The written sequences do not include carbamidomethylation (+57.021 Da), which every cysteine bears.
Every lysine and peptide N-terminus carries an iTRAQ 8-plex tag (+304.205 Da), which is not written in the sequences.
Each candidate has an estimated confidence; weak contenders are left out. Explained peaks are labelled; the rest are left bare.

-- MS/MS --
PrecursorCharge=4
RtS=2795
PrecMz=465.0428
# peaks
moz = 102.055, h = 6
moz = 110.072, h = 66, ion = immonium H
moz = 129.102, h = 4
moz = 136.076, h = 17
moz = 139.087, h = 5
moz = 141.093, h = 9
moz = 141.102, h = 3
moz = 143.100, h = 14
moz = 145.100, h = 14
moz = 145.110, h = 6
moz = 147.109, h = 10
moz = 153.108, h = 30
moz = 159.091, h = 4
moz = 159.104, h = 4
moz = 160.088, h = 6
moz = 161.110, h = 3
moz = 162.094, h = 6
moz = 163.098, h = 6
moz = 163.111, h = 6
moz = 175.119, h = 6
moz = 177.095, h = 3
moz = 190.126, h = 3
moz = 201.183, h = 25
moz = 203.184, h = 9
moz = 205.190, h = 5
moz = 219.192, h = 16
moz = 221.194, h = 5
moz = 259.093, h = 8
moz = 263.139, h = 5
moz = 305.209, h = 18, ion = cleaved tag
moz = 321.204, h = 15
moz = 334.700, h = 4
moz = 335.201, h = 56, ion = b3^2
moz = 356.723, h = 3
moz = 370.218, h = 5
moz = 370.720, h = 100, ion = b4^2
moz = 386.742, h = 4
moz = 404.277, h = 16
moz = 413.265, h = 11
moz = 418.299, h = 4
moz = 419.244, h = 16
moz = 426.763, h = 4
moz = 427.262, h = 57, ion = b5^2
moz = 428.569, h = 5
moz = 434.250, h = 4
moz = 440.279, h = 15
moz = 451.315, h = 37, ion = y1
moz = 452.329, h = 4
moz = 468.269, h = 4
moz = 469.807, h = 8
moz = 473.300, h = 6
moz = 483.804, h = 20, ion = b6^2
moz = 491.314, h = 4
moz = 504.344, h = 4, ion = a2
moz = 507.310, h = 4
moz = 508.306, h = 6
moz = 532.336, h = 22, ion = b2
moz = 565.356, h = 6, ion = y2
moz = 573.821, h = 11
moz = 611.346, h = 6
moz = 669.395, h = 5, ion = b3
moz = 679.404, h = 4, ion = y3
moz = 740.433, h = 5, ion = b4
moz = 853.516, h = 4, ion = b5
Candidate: NLHALILVNNK 99%
Mods: only the fixed ones
Molecular formula: C70[13C]14H145N23[15N]2O21
Precursor mass error: -2.0 ppm
Backbone bonds with an ion: 8 of 10
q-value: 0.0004
Source protein: Decorin (DCN, P07585)
Residues the ladder does not order: N1-L2, L7-V8

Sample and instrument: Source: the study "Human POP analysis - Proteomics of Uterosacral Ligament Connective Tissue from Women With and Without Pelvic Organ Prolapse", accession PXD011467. Material from Homo sapiens was analysed. Sample details: material: uterosacral ligament connective tissue. The digestion used trypsin. Data were collected on Q Exactive.